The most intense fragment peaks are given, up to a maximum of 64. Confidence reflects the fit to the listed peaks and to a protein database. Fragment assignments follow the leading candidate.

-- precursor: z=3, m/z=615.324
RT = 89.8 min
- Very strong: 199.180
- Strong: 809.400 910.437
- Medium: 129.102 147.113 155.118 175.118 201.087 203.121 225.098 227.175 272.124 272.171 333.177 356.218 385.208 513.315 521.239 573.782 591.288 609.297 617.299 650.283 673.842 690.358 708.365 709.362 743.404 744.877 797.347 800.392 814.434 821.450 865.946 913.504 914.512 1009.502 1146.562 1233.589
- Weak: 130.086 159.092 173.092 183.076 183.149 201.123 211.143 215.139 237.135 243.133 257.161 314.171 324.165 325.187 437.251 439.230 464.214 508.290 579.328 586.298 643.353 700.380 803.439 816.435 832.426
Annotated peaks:
mz,ion
147.11,y1
333.18,y3
464.21,y4
521.24,y5
650.28,y6
797.35,y7
910.44,y8
1009.50,y9
1146.56,y10
573.78,y10++
1233.59,y11
617.30,y11++
673.84,y12++
709.36,y13++
744.88,y14++
809.40,y15++
865.95,y16++
227.18,b2
356.22,b3
129.10,y1-H2O
130.09,y1-NH3
800.39,y15-H2O++
199.18,a2
173.09,internal EA-CO
183.08,internal EA-H2O
201.09,internal EA
201.12,internal LS
215.14,internal IE-CO
225.10,internal SH
237.14,internal HV
243.13,internal IE
272.12,internal EAA
314.17,internal IEA
324.17,internal SHV
385.21,internal IEAA
437.25,internal LSHV
Best match: LIEAALSHVIFEGMGEK (99%)
Modifications: none | Chemical formula: C83H134N20O25S | Theoretical neutral mass: 1842.9550 Da | Intensity explained: 75% | Protein: RpsU-divergently transcribed protein (Pden_2268, A1B4B6) | Position in protein: 8-24 | Organism: Paracoccus denitrificans

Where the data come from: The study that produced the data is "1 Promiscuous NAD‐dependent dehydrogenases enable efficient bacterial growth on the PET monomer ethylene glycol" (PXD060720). Organism: Paracoccus denitrificans SD1. Conditions of this sample: material: cells. The peptides result from digestion with trypsin. Precursors were fragmented using HCD; instrument: Orbitrap Exploris 480.